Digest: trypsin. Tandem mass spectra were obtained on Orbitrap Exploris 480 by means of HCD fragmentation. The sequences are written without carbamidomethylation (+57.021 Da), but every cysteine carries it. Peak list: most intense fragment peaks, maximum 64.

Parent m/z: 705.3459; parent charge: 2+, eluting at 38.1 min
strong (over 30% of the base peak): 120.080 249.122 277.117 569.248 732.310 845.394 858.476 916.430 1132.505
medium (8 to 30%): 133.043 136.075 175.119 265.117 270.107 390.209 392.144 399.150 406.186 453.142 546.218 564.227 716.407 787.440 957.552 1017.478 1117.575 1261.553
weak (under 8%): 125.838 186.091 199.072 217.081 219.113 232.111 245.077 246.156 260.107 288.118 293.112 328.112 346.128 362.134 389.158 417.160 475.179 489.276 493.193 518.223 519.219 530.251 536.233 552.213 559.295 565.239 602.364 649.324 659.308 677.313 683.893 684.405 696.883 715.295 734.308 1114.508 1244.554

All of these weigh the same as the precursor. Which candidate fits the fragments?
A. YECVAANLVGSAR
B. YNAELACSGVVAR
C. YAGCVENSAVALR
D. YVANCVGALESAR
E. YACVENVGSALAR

(A)

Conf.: 0.99
Peak annotations:
* 175.119 = y1+ +R
* 246.156 = y2+ +A
* 390.209 = y4+ +GS
* 489.276 = y5+ +V
* 602.364 = y6+ +L
* 716.407 = y7+ +N
* 787.440 = y8+ +A
* 858.476 = y9+ +A
* 957.552 = y10+ +V
* 1117.575 = y11+ +C
* 559.295 = y11++
* 293.112 = b2+ +YE
* 453.142 = b3+ +C
* 552.213 = b4+ +V
* 265.117 = a2+
* 133.043 = immonium C(cam)
* 136.075 = immonium Y